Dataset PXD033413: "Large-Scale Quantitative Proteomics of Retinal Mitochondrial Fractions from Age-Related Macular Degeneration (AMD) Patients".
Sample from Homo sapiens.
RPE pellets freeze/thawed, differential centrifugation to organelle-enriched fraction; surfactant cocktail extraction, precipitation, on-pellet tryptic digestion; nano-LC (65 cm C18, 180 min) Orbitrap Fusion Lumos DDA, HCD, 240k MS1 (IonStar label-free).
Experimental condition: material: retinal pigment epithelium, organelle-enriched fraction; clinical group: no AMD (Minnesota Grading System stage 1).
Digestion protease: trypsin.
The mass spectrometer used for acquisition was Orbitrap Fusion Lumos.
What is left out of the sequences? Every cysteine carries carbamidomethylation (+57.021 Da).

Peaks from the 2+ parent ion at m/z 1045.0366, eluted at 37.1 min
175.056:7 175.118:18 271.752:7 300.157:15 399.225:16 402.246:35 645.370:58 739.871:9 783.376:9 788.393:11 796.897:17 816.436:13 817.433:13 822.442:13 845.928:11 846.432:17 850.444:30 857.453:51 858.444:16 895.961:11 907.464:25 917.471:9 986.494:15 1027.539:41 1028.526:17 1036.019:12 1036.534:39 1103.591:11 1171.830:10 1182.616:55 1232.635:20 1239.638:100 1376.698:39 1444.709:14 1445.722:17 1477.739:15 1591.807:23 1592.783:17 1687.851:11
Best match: LGEVVNTHGPVEPDKDNIR
P(correct): 99%
PTMs: none | Monoisotopic mass: 2088.0600 Da | Explained intensity: 73% | Bonds covered: 12 of 18 | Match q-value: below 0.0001 | Observed mass: 2088.059 Da
Assignments:
| m/z | ion |
|---|---|
| 175.118 | y1 |
| 300.157 | b3 |
| 399.225 | b4 |
| 402.246 | y3 |
| 645.370 | y5 |
| 845.928 | y15++ |
| 846.432 | y15++ 13C |
| 850.444 | b8 |
| 857.453 | y7 |
| 907.464 | b9 |
| 986.494 | y8 |
| 1036.534 | prec-NH3++ |
| 1103.591 | b11 |
| 1182.616 | y10 |
| 1232.635 | b12 |
| 1239.638 | y11 |
| 1376.698 | y12 |
| 1444.709 | b14 |
| 1445.722 | b14 13C |
| 1477.739 | y13 |
| 1591.807 | y14 |
| 1687.851 | b16 |